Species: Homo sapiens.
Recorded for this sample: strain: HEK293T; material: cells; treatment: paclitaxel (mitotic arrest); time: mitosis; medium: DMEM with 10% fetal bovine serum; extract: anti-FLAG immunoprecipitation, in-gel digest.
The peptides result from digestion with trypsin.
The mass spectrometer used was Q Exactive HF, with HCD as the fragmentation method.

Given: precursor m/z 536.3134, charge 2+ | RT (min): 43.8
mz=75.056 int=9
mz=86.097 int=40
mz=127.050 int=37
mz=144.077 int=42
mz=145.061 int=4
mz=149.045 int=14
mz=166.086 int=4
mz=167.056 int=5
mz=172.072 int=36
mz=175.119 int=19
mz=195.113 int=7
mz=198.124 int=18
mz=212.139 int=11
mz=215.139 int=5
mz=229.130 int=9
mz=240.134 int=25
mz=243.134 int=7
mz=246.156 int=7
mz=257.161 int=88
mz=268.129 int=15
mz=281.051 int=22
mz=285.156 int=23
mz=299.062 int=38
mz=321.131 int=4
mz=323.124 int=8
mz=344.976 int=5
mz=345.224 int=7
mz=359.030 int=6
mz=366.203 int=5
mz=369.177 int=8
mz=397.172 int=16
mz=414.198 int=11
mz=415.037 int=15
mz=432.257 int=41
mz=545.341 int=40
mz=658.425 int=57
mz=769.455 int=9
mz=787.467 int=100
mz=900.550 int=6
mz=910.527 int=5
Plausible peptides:
* (cam)-NLELLSVAR (prob. 80%)
Annotation:
ion	m/z
immonium L/I	86.097
a1	144.077
b1	172.072
y1	175.119
internal-LE-CO	215.139
y2-NH3	229.130
internal-LE	243.134
y2	246.156
a2	257.161
b2-NH3	268.129
b2	285.156
y3	345.224
b3-NH3	397.172
b3	414.198
y4	432.257
y5	545.341
y6	658.425
y7-H2O	769.455
y7	787.467
y8	900.550